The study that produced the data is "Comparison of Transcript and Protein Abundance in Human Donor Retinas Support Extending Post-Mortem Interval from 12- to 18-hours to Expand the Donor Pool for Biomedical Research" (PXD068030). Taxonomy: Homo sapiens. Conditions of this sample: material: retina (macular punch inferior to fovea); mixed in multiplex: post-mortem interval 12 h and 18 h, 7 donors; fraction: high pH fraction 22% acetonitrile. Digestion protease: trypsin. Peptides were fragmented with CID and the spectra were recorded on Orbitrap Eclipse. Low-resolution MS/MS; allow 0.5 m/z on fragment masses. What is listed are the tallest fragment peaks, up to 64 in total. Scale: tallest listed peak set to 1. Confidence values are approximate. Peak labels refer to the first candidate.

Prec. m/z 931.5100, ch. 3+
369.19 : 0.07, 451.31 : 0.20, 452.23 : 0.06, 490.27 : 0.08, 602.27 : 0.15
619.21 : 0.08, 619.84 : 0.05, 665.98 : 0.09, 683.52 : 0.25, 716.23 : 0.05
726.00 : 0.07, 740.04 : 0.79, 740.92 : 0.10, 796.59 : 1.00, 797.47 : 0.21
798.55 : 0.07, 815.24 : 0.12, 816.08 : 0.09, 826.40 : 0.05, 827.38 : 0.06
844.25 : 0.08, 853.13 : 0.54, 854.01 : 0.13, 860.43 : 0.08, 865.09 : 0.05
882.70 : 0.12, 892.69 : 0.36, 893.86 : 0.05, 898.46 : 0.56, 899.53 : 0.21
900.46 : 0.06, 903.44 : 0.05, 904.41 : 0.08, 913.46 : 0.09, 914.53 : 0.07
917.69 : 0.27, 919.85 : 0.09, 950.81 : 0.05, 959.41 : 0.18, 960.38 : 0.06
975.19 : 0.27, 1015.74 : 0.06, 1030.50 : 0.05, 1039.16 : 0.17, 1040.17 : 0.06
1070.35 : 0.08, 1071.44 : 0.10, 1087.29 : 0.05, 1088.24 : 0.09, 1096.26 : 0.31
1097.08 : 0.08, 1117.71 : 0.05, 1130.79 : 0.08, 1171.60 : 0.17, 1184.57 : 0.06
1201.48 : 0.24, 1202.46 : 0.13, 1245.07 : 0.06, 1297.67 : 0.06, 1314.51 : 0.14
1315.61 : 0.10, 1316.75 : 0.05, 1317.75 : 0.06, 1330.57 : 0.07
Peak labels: 451.31 y1 | 602.27 y2 | 716.23 y3 | 959.41 y5 | 1201.48 y7 | 1314.51 y8 | 369.19 b1(2+) | 490.27 b3(2+) | 683.52 b6(2+) | 740.04 b7(2+) | 796.59 b8(2+) | 853.13 b9(2+) | 917.69 b10(2+) | 975.19 b11(2+) | 1039.16 b12(2+) | 1096.26 b13(2+) | 1171.60 b14(2+) | 826.40 y4-H2O | 827.38 y4-NH3 | 1070.35 y6-H2O | 1071.44 y6-NH3 | 898.46 y12-H2O(2+) | 844.25 y4 or b9-H2O(2+) | 452.23 y1 M+1 | 960.38 y5 M+1 | 1202.46 y7 M+1 | 1315.61 y8 M+1
Rank 1: [+304.2071]-K[+304.2071]LEEEQIILEDQNC[+47.9847]K[+304.2071] (good, 90%)
Modifications: a TMTpro tag on the N-terminus, a TMTpro tag on K1, trioxidation on C14 and a TMTpro tag on K15
Formula: C101[13C]21H205N23[15N]6O41S
Calculated mass: 2791.5095 Da
Mass error: -0.5 ppm
Explained intensity: 65%
Bonds covered: 11 of 14
Source protein: Myosin-9 (MYH9, P35579)
Location: 975-989
Protein's organism: Homo sapiens